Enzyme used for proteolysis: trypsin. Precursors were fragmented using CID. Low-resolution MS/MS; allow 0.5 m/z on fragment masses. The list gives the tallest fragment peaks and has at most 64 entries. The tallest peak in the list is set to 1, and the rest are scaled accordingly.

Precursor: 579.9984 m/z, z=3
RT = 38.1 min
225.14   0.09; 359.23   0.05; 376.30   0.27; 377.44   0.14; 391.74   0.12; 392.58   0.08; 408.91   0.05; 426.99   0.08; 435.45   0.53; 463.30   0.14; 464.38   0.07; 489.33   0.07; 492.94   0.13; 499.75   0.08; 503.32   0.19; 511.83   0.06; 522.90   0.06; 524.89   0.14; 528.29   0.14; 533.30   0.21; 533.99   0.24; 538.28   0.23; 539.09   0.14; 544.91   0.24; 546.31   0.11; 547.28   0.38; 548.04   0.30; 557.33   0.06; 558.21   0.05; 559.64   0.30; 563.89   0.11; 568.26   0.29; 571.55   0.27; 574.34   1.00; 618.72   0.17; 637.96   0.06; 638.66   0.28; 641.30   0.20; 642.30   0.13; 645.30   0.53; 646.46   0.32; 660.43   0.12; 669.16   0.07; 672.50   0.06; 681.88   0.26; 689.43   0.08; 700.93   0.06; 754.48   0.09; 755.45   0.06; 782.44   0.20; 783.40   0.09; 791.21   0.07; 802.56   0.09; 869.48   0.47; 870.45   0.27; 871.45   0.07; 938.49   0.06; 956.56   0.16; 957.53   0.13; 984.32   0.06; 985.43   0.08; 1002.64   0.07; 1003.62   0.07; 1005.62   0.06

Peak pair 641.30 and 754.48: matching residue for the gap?
A residue mass of 113.08, that of leucine or isoleucine (L/I), matches the observed gap of 113.18.

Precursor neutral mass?
Mass (neutral) 1736.973 Da, computed as (m/z − 1.00728) × 3.

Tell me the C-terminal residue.
Arginine (R)

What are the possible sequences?
[TMT6plex]-IANILDSHAATLNR, 0.99

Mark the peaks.
391.74 → y7++
435.45 → y8++
492.94 → y9++
503.32 → y4
528.29 → b3
538.28 → b8-H2O++
547.28 → b8++
557.33 → y5-NH3
574.34 → y5
618.72 → b10++
641.30 → b4
645.30 → y6
689.43 → y13-H2O++
754.48 → b5
782.44 → y7
783.40 → y7 isotope
869.48 → y8
870.45 → y8 isotope
956.56 → b7
957.53 → b7 isotope

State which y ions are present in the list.
y4, y5, y6, y7, y8 and y9.

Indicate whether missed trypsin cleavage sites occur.
Count: 0.

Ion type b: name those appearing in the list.
b3, b4, b5, b7, b8 and b10.

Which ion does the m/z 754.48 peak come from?
That peak, m/z 754.48, is b5: the first 5 residues (IANIL), charge 1+.